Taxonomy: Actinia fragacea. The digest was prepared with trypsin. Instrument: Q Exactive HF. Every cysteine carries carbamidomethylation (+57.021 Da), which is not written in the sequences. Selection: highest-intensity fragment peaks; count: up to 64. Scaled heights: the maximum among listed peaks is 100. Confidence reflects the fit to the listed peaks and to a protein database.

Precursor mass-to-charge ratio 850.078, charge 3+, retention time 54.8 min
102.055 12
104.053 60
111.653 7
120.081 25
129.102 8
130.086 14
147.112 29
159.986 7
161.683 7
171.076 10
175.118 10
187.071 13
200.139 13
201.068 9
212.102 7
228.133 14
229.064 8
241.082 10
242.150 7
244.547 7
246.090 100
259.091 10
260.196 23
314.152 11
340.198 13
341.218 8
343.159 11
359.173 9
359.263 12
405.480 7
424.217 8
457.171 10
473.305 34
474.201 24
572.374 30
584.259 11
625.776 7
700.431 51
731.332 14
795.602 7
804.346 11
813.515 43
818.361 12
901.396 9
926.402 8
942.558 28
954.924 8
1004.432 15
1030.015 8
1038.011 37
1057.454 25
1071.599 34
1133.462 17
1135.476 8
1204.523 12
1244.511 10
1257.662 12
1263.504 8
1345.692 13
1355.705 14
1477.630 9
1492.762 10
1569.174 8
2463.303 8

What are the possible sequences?
MNIDPNKEDFSGEEEIQVNVIK
Assignment confidence: 99%

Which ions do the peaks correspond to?
147.112 y1+ | 260.196 y2+ | 359.263 y3+ | 473.305 y4+ | 572.374 y5+ | 700.431 y6+ | 813.515 y7+ | 942.558 y8+ | 1071.599 y9+ | 1257.662 y11+ | 1038.011 y18++ | 246.090 b2+ | 359.173 b3+ | 474.201 b4+ | 1057.454 b9+ | 1204.523 b10+ | 1477.630 b13+ | 129.102 y1-H2O+ | 130.086 y1-NH3+ | 229.064 b2-NH3+ | 457.171 b4-NH3+ | 187.071 internal-GE | 200.139 internal-NI-CO | 212.102 internal-PN | 228.133 internal-NI | 241.082 internal-EE-H2O | 242.150 internal-IQ | 259.091 internal-EE | 340.198 internal-PNK | 341.218 internal-IQV | 343.159 internal-NID | 731.332 internal-PNKEDF | 102.055 E immonium | 104.053 M immonium | 120.081 F immonium

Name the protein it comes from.
Aminopeptidase (LOC116303099, A0A6P8IPN2, Actinia tenebrosa), residues 117 to 138.